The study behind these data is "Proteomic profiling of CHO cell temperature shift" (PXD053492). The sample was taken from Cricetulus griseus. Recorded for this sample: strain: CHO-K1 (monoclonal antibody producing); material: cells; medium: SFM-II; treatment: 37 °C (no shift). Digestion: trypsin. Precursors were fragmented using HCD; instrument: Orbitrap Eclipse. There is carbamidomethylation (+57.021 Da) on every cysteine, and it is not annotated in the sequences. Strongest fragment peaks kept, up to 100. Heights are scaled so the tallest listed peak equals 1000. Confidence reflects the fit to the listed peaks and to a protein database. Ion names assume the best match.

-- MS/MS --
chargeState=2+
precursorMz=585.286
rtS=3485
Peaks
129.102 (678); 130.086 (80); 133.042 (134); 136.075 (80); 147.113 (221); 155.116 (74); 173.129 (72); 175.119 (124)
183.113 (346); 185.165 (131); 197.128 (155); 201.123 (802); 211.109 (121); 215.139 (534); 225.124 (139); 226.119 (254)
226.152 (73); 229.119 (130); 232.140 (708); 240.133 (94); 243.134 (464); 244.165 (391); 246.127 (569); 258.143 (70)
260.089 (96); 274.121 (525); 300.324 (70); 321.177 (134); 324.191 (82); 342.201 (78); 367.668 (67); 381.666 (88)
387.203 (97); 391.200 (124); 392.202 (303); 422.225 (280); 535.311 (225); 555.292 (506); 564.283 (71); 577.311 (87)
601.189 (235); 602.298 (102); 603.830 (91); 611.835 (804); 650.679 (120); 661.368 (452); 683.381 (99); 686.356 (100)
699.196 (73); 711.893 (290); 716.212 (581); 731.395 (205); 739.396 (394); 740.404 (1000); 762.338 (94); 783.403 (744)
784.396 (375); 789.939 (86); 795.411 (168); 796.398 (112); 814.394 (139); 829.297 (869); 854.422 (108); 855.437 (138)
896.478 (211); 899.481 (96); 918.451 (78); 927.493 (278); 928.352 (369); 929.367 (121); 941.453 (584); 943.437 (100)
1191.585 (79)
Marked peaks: 147.11: y1 +K, 321.18: y3 +SS, 422.23: y4 +T, 535.31: y5 +L, 739.40: y7 +GF, 854.42: y8 +D, 941.45: y9 +S, 229.12: b2 +EV, 129.10: y1-H2O, 130.09: y1-NH3, 211.11: b2-H2O, 201.12: a2
Leading candidate: EVSDGFLTSSK
Est. probability: 99%
Not ruled out: none
Share of listed intensity explained: 20%
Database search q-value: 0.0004
Protein: Perilipin (Plin2, G3IKA3)
Location: 365-375
Protein's organism: Cricetulus griseus
Precursor neutral mass: 1168.557 Da